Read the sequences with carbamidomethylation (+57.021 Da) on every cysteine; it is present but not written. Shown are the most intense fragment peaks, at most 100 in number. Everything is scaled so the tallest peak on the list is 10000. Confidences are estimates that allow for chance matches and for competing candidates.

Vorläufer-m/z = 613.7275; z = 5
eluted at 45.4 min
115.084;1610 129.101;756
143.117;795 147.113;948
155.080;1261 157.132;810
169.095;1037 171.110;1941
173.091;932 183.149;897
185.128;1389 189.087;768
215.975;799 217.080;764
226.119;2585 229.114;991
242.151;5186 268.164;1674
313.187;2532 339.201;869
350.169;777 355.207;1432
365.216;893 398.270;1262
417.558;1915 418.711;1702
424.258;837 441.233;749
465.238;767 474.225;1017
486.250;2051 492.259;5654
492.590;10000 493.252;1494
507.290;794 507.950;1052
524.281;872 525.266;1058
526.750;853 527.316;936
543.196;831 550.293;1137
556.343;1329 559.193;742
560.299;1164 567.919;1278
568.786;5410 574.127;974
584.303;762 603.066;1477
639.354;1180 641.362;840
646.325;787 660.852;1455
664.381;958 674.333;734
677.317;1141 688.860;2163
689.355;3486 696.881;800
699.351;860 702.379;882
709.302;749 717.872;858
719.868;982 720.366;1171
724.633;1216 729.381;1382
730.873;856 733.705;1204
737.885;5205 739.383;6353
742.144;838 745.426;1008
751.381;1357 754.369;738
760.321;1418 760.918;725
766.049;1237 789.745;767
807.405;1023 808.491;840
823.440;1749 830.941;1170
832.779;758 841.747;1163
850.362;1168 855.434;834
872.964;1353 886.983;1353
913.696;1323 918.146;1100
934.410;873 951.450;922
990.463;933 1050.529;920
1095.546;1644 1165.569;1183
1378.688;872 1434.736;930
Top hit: no reliable match
Measured neutral mass: 3063.601 Da

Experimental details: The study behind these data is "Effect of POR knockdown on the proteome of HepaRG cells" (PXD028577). The sample was taken from Homo sapiens. The sample: strain: HepaRG; material: differentiated HepaRG cells. Protein cleavage by trypsin. Recorded on 6550 iFunnel Q-TOF LC/MS.